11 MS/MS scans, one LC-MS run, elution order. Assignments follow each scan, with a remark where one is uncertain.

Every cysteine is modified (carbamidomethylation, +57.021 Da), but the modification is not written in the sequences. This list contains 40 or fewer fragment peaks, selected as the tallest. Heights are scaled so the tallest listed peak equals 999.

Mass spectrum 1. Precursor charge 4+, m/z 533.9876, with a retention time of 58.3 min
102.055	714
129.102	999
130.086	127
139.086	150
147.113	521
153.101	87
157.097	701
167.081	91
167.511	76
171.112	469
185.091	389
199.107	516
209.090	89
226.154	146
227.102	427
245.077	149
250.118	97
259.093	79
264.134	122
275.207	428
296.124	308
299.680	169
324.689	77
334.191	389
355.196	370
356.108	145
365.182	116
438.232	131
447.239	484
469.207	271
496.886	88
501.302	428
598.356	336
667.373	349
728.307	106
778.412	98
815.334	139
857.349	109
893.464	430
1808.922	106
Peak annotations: 147.113 [y1 +K]; 275.207 [y2 +K]; 501.302 [y4 +PE]; 598.356 [y5 +P]; 299.680 [y5++]; 199.107 [b2 +TP]; 129.102 [y1-H2O]; 130.086 [y1-NH3]; 667.373 [y6-H3PO4]; 334.191 [y6-H3PO4++]; 893.464 [y8-H3PO4]; 447.239 [y8-H3PO4++]; 365.182 [b4-H2O]; 171.112 [a2]; 157.097 [internal PS-CO]; 167.081 [internal PS-H2O]; 185.091 [internal PS]; 209.090 [internal EP-H2O]; 226.154 [internal PK]; 227.102 [internal EP]; 245.077 [internal ED]; 259.093 [internal EE]; 355.196 [internal PKE]; 728.307 [internal PKEEDE]; 102.055 [imm. E]
Rank 1: TPSPKEEDEEPES(ph)PPEKK
ID confidence: fairly confident
Alternatives: none found
Formula: C87H138N21O39P
Calculated mass: 2131.9198 Da
Explained intensity: 82%
Protein match: Nuclear ubiquitous casein and cyclin-dependent kinase substrate 1 (NUCKS1, Q9H1E3)
Organism: Homo sapiens
Order not fixed by the main ion series: T1-P2, S3-S13, P15-E16

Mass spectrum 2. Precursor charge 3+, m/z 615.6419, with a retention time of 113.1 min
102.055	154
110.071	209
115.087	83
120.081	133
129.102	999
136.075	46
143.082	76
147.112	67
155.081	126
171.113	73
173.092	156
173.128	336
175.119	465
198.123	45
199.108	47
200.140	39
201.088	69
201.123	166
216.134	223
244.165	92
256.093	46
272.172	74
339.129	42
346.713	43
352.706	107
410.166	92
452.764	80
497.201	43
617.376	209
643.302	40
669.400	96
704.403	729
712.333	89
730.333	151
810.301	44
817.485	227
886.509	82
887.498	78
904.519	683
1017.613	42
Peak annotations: 175.119 [y1 +R]; 617.376 [y5]; 704.403 [y6 +S]; 352.706 [y6++]; 817.485 [y7 +L]; 904.519 [y8 +S]; 452.764 [y8++]; 216.134 [b2 +SK]; 200.140 [y3-NH3++]; 886.509 [y8-H2O]; 887.498 [y8-NH3]; 198.123 [b2-H2O]; 199.108 [b2-NH3]; 143.082 [b3-H3PO4++]; 643.302 [b7-H3PO4]; 730.333 [b8-H3PO4]; 810.301 [b8-H2O]; 155.081 [internal AT-H2O]; 173.092 [internal AT]; 173.128 [internal SI-CO]; 201.123 [internal SI]
Rank 1: SKS(ph)DATASISLSSNLKR
ID confidence: tentative
Alternatives: SKSDAT(ph)ASISLSSNLKR, doubtful; S(ph)KSDATASISLSSNLKR, doubtful; SKSDATAS(ph)ISLSSNLKR, doubtful
Too few site-determining ions to place the modification firmly.
Protein match: Phosphatidylinositol 4-kinase beta (PI4KB, Q9UBF8)
Organism: Homo sapiens

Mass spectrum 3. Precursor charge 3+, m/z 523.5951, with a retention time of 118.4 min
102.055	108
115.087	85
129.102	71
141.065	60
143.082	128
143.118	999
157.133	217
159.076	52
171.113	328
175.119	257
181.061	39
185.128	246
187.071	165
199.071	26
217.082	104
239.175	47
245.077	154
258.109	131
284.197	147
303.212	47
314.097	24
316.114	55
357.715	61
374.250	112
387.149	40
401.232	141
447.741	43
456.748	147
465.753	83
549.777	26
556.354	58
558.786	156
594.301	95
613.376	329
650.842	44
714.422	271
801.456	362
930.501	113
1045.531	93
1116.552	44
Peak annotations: 175.119 [y1 +R]; 303.212 [y2 +K]; 374.250 [y3 +A]; 171.113 [b2 +GI]; 284.197 [b3 +L]; 556.354 [y5-H3PO4]; 613.376 [y6-H3PO4]; 714.422 [y7-H3PO4]; 357.715 [y7-H3PO4++]; 801.456 [y8-H3PO4]; 401.232 [y8-H3PO4++]; 930.501 [y9-H3PO4]; 465.753 [y9-H3PO4++]; 1045.531 [y10-H3PO4]; 558.786 [y11-H3PO4++]; 594.301 [y12-H3PO4++]; 650.842 [y13-H3PO4++]; 143.118 [a2]; 115.087 [internal AA-CO]; 141.065 [internal TG-H2O]; 143.082 [internal AA]; 157.133 [internal LA-CO]; 159.076 [internal TG]; 185.128 [internal LA]; 187.071 [internal AD]; 199.071 [internal ES-H2O]; 217.082 [internal ES]; 245.077 [internal DE]; 258.109 [internal AAD]; 316.114 [internal ADE]; 387.149 [internal AADE]; 102.055 [imm. E]
Rank 1: GILAADESTGS(ph)IAKR
ID confidence: confident
Alternatives: none found
Formula: C62H110N19O26P
Calculated mass: 1567.7607 Da
Explained intensity: 92%
Protein match: Fructose-bisphosphate aldolase A (ALDOA, P04075)
Organism: Homo sapiens
Order not fixed by the main ion series: G1-I2, A4-I12

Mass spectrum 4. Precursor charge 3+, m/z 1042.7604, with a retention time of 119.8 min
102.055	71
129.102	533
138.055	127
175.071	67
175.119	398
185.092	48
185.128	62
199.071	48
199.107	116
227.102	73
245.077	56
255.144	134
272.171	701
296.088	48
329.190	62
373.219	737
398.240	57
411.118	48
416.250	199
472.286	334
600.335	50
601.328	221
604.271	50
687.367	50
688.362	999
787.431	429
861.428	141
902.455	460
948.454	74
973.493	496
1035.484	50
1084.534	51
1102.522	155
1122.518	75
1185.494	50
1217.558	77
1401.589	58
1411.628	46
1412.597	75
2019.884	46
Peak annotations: 175.119 [y1 +R]; 272.171 [y2 +P]; 373.219 [y3 +T]; 472.286 [y4 +V]; 601.328 [y5 +E]; 688.362 [y6 +S]; 787.431 [y7 +V]; 902.455 [y8 +D]; 973.493 [y9 +A]; 1102.522 [y10 +E]; 1217.558 [y11 +D]; 416.250 [b4]; 600.335 [b6 +PS]; 687.367 [b7 +S]; 861.428 [b9 +SS]; 948.454 [b10 +S]; 1035.484 [b11 +S]; 1122.518 [b12 +S]; 1411.628 [b15 +SSD]; 255.144 [y2-NH3]; 1084.534 [y10-H2O]; 398.240 [b4-H2O]; 175.071 [internal SS]; 185.092 [internal SP]; 199.107 [internal TP]; 245.077 [internal DE]; 102.055 [imm. E]
Rank 1: KVTSPSSSSSSSSSDSES(ph)DDEADVSEVTPR
ID confidence: leaning
Alternatives: KVTSPSSSSSSSSSDS(ph)ESDDEADVSEVTPR, doubtful; KVTSPSSSSSSSSS(ph)DSESDDEADVSEVTPR, doubtful; KVTSPSSSSSSSS(ph)SDSESDDEADVSEVTPR, doubtful
Too few site-determining ions to place the modification firmly.
Protein match: Isoform 2 of NADH dehydrogenase [ubiquinone] flavoprotein 3, mitochondrial (NDUFV3, P56181-2)
Organism: Homo sapiens

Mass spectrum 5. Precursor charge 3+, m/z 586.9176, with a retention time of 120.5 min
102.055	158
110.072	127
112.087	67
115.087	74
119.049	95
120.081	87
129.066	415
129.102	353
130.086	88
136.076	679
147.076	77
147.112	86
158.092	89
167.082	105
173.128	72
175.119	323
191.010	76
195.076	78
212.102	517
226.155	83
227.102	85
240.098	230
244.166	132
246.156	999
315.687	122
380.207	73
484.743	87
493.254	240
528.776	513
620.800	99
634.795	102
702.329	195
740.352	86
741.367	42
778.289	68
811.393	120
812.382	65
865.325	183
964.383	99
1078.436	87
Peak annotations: 175.119 [y1 +R]; 246.156 [y2 +A]; 315.687 [y5++ +IRD]; 380.207 [y6++ +E]; 493.254 [y8++ +PE]; 528.776 [y9++ +A]; 158.092 [y1-NH3]; 484.743 [y8-NH3++]; 620.800 [y11-H3PO4++]; 702.329 [y12-H3PO4++]; 240.098 [b2-H2O]; 102.055 [a1]; 227.102 [internal PE]; 740.352 [internal PEEIRD]; 112.087 [imm. R-NH3]; 136.076 [imm. Y]
Rank 1: EQYS(ph)DAPEEIRDAR
ID confidence: confident
Alternatives: none found
Formula: C69H108N21O31P
Calculated mass: 1757.7258 Da
Explained intensity: 56%
Protein match: Neuroguidin (NGDN, Q8NEJ9)
Organism: Homo sapiens
Order not fixed by the main ion series: E1-D5, P7-E8, I10-D12

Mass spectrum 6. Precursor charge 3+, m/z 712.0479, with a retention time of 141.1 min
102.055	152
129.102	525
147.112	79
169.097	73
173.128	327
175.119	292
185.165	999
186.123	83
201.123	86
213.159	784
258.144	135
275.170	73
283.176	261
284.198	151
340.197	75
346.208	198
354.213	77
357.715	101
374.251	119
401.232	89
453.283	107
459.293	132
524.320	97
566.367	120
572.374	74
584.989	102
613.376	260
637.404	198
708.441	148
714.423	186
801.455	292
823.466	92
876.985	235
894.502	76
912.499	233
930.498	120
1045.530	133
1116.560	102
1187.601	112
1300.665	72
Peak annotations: 175.119 [y1 +R]; 374.251 [y3 +AK]; 213.159 [b2 +IV]; 284.198 [b3 +A]; 566.367 [b6 +PGK]; 613.376 [y6-H3PO4]; 714.423 [y7-H3PO4]; 357.715 [y7-H3PO4++]; 801.455 [y8-H3PO4]; 401.232 [y8-H3PO4++]; 930.498 [y9-H3PO4]; 1045.530 [y10-H3PO4]; 1116.560 [y11-H3PO4]; 1187.601 [y12-H3PO4]; 876.985 [y18-H3PO4++]; 912.499 [y19-H3PO4++]; 275.170 [b6-NH3++]; 185.165 [a2]; 169.097 [internal AP]; 186.123 [internal GK]; 283.176 [internal PGK]; 340.197 [internal PGKG]; 354.213 [internal APGK]; 453.283 [internal PGKGI]; 102.055 [imm. E]
Rank 1: IVAPGKGILAADESTGS(ph)IAKR
ID confidence: fairly confident
Alternatives: IVAPGKGILAADEST(ph)GSIAKR, doubtful
Too few site-determining ions to place the modification firmly.
Formula: C89H157N26O32P
Calculated mass: 2133.1195 Da
Explained intensity: 69%
Protein match: Fructose-bisphosphate aldolase A (ALDOA, P04075)
Organism: Homo sapiens
Order not fixed by the main ion series: I1-V2, P4-K6, G7-I18, A19-K20

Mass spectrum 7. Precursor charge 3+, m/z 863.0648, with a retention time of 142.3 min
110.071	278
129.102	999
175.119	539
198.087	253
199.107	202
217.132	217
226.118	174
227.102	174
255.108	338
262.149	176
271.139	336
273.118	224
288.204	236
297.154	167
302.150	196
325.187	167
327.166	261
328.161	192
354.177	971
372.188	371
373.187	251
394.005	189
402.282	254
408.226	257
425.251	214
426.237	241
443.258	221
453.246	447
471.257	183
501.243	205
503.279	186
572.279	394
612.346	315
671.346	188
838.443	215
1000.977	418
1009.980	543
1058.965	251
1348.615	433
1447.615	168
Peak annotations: 175.119 [y1 +R]; 402.282 [y3 +VK]; 1058.965 [y23++]; 271.139 [b3 +VGN]; 372.188 [b4 +T]; 471.257 [b5 +V]; 1348.615 [y15-H3PO4]; 1009.980 [y23-H3PO4++]; 354.177 [b4-H2O]; 453.246 [b5-H2O]; 129.102 [a2]; 443.258 [a5]; 255.108 [internal GNT-H2O]; 273.118 [internal GNT]; 302.150 [internal PFG]; 373.187 [internal PFGA]; 501.243 [internal PFGAGA]
Rank 1: VGNTVPFGAGAAVGGGGGSSSSS(ph)EDVKR
ID confidence: doubtful
Alternatives: VGNTVPFGAGAAVGGGGGSSSS(ph)SEDVKR, doubtful; VGNTVPFGAGAAVGGGGGSSS(ph)SSEDVKR, doubtful; VGNTVPFGAGAAVGGGGGSS(ph)SSSEDVKR, doubtful
Too few site-determining ions to place the modification firmly.

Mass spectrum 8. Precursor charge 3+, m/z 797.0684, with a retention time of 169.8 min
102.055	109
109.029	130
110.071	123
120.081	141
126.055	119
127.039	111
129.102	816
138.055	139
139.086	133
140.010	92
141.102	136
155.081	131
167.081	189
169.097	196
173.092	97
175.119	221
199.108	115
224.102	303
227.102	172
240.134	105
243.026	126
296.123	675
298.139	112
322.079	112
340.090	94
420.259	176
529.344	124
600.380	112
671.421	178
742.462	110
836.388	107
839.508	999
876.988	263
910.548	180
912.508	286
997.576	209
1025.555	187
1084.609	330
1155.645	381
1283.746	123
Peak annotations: 175.119 [y1 +R]; 529.344 [y5]; 600.380 [y6 +A]; 671.421 [y7 +A]; 742.462 [y8 +A]; 839.508 [y9 +P]; 420.259 [y9++]; 910.548 [y10 +A]; 997.576 [y11 +S]; 1084.609 [y12 +S]; 1155.645 [y13 +A]; 1283.746 [y14 +K]; 876.988 [y21++]; 912.508 [y22++ +A]; 1025.555 [y24++ +PE]; 173.092 [b2 +AT]; 340.090 [b3 +S(ph)]; 155.081 [b2-H2O]; 322.079 [b3-H2O]; 141.102 [internal AP-CO]; 169.097 [internal AP]; 199.108 [internal PE-CO]; 227.102 [internal PE]; 240.134 [internal APA]; 298.139 [internal PEA]; 102.055 [imm. E]
Rank 1: ATS(ph)PEAGGGGGALKASSAPAAAAGLLR
ID confidence: confident
Alternatives: none found
Formula: C97H166N31O37P
Calculated mass: 2388.1799 Da
Explained intensity: 62%
Protein match: Mitogen-activated protein kinase kinase kinase 1 (MAP3K1, Q13233)
Organism: Homo sapiens
Order not fixed by the main ion series: A1-T2, P4-E5, G7-L13, A23-L26

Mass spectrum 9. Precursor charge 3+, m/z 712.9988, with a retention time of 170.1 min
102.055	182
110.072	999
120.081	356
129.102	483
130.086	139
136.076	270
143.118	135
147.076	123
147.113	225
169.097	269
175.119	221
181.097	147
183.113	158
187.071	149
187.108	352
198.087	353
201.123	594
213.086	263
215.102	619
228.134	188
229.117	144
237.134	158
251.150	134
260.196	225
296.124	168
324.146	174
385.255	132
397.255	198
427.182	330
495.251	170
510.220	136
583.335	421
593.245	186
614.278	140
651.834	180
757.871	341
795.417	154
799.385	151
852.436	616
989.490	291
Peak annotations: 147.113 [y1 +K]; 260.196 [y2 +L]; 397.255 [y3 +H]; 583.335 [y4 +W]; 795.417 [y6 +PD]; 852.436 [y7 +G]; 989.490 [y8 +H]; 495.251 [y8++]; 651.834 [y11++ +VDV]; 757.871 [y13++ +PD]; 215.102 [b2 +VD]; 129.102 [y1-H2O]; 130.086 [y1-NH3]; 799.385 [y14-H3PO4++]; 187.108 [a2]; 201.123 [internal DI-CO]; 213.086 [internal PD]; 228.134 [internal IN]; 229.117 [internal DI]; 237.134 [internal VH]; 251.150 [internal HL]; 324.146 [internal WH]; 427.182 [internal PDVD]; 110.072 [imm. H]
Rank 1: VDINT(ph)PDVDVHGPDWHLK
ID confidence: confident
Alternatives: none found
Formula: C92H138N25O32P
Calculated mass: 2135.9677 Da
Explained intensity: 71%
Protein match: Neuroblast differentiation-associated protein AHNAK (AHNAK, Q09666)
Organism: Homo sapiens
Order not fixed by the main ion series: V1-D2, I3-T5, P6-D7, V8-V10, P13-D14

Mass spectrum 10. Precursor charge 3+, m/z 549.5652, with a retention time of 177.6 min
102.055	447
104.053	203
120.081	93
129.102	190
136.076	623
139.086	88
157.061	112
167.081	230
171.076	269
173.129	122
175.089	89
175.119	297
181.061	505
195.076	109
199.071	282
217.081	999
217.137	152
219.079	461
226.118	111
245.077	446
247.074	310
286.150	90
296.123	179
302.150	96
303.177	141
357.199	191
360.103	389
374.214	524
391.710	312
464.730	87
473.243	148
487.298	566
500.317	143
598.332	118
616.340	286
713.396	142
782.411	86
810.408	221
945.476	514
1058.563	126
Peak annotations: 175.119 [y1 +R]; 303.177 [y2 +Q]; 374.214 [y3 +A]; 487.298 [y4 +L]; 616.340 [y5 +E]; 713.396 [y6 +P]; 357.199 [y6++]; 245.077 [b2 +DE]; 360.103 [b3 +D]; 286.150 [y2-NH3]; 598.332 [y5-H2O]; 782.411 [y7-H3PO4]; 391.710 [y7-H3PO4++]; 945.476 [y8-H3PO4]; 473.243 [y8-H3PO4++]; 1058.563 [y9-H3PO4]; 217.081 [a2]; 219.079 [internal DM-CO]; 247.074 [internal DM]; 102.055 [imm. E]; 104.053 [imm. M]; 136.076 [imm. Y]
Rank 1: DEDMLYS(ph)PELAQR
ID confidence: confident
Alternatives: none found
Formula: C66H104N17O28PS
Calculated mass: 1645.6695 Da
Explained intensity: 71%
Protein match: WW domain-binding protein 11 (WBP11, Q9Y2W2)
Organism: Homo sapiens
Order not fixed by the main ion series: D1-E2, M4-S7

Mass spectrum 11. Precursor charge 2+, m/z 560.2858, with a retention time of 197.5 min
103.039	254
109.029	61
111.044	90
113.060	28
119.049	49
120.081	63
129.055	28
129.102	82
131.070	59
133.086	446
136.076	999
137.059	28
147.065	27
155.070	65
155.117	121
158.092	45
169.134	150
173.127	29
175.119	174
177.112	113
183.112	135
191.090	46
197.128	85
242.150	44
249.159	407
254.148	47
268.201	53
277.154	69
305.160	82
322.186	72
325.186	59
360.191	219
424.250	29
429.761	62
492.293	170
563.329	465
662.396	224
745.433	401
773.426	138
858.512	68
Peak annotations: 175.119 [y1 +R]; 322.186 [y2 +F]; 492.293 [y4 +AV]; 563.329 [y5 +A]; 662.396 [y6 +V]; 277.154 [b2 +YL]; 158.092 [y1-NH3]; 305.160 [y2-NH3]; 745.433 [y7-H3PO4]; 858.512 [y8-H3PO4]; 429.761 [y8-H3PO4++]; 360.191 [b3-H3PO4]; 249.159 [a2]; 242.150 [internal VAA]; 120.081 [imm. F]; 136.076 [imm. Y]
Rank 1: YLT(ph)VAAVFR
ID confidence: confident
Alternatives: none found
Formula: C50H79N12O15P
Calculated mass: 1118.5525 Da
Explained intensity: 62%
Order not fixed by the main ion series: Y1-L2, A6-V7

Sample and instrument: Species: Homo sapiens. Enzymatic digestion was performed using trypsin. Instrument: Q Exactive Plus (fragmentation by HCD).